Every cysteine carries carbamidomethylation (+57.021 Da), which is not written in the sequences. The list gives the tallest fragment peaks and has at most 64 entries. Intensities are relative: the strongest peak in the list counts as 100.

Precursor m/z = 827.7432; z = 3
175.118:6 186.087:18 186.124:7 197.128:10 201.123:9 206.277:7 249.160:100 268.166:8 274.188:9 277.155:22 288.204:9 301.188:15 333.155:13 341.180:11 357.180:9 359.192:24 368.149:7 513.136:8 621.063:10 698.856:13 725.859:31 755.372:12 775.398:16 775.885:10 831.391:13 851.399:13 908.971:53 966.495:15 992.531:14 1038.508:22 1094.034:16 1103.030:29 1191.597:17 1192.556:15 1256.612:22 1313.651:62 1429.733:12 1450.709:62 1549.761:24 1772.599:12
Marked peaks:
y1 175.118
internal-NA 186.087
internal-PV 197.128
a2 249.160
internal-PVA 268.166
y2 274.188
b2 277.155
y13 2+ 725.859
y14 2+ 775.398
y17 2+ 908.971
y18 2+ 966.495
y9 992.531
y20 2+ 1038.508
y21-H2O 2+ 1094.034
y21 2+ 1103.030
y11 1256.612
y12 1313.651
y13 1450.709
y14 1549.761
Likeliest peptide: YIESGDPVAVHGYTSNAGIFEVR, 99%
Calculated monoisotopic mass: 2480.1972 Da; Error: +4.3 ppm; Bond coverage: 11 of 22; Taxon: Anaerostipes caccae; Neutral mass: 2480.208 Da

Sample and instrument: The study covers Anaerostipes caccae and Pseudoramibacter alactolyticus. Digestion protease: trypsin. Precursors were fragmented using HCD; instrument: Q Exactive.